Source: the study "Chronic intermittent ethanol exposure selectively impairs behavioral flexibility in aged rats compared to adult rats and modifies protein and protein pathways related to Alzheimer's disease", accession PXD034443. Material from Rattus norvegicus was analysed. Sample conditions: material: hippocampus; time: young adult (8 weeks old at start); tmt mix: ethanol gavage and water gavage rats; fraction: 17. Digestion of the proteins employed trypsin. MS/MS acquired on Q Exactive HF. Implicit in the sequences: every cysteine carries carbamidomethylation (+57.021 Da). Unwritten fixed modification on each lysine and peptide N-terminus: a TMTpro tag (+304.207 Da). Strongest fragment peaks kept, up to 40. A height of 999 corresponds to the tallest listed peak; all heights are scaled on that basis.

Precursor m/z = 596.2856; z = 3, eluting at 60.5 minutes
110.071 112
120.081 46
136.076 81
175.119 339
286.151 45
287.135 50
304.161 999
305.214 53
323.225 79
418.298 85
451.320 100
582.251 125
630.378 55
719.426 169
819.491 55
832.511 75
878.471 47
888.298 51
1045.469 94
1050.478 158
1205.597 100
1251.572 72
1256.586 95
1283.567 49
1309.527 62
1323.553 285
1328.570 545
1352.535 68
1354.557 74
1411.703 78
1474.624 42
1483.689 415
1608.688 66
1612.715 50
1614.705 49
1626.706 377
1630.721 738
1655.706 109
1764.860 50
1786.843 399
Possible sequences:
* IYTSIGEDYDER, carrying a sodium ion in place of a proton (+21.982 Da) at an undetermined site, 40%
Interpreted peaks:
| m/z | ion |
|---|---|
| 304.161 | y2 |
| 1483.689 | b10 |
| 1786.843 | precursor |
| 175.119 | y1 |
| 582.251 | y4 |
| 1205.597 | b8 |
| 418.298 | b1 |
| 136.076 | Y immonium |
| 1352.535 | y11-NH3 |
| 305.214 | whole tag |
| 888.298 | y7-NH3 |
| 287.135 | y2-NH3 |
| 286.151 | y2-H2O |